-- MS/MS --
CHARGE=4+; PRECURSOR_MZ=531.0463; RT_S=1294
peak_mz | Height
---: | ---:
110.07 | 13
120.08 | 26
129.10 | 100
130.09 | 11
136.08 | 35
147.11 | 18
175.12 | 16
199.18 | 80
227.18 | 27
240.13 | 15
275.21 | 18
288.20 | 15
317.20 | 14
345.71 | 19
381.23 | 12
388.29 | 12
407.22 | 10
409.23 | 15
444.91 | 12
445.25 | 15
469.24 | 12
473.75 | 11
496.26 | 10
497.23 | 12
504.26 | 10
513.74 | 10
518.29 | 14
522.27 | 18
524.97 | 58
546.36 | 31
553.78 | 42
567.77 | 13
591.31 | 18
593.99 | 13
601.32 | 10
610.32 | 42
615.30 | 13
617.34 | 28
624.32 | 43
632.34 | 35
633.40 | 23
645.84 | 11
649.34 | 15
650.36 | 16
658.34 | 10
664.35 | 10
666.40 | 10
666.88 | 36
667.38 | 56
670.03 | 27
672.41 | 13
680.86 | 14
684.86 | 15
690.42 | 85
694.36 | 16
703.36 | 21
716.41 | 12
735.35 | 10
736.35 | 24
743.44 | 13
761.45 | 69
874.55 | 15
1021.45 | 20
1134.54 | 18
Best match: LLDEREKESFLAGSGTLKK
Match confidence: secure, 99%
Modified residues: none
Explained intensity: 50%
Cleavages seen: 11 of 18
Neutral mass: 2120.156 Da
Interpreted peaks: 147.11 y1, 275.21 y2, 388.29 y3, 546.36 y5, 633.40 y6, 317.20 y6^2, 690.42 y7, 345.71 y7^2, 761.45 y8, 381.23 y8^2, 593.99 y16^3, 632.34 y17^3, 670.03 y18^3, 227.18 b2, 624.32 b10^2, 680.86 b11^2, 129.10 y1-H2O, 130.09 y1-NH3, 672.41 y7-H2O, 743.44 y8-H2O, 610.32 b5-NH3, 199.18 a2, 120.08 imm(F)

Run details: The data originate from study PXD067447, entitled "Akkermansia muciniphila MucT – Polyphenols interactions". The sample was prepared from Akkermansia muciniphila ATCC BAA-835. Recorded for this sample: strain: MucT (ATCC BAA-835); material: cells; medium: basal medium; treatment: vehicle control; time: 12 h. The enzyme used for digestion was trypsin. Mass spectrometer Orbitrap Exploris 480, fragmentation HCD.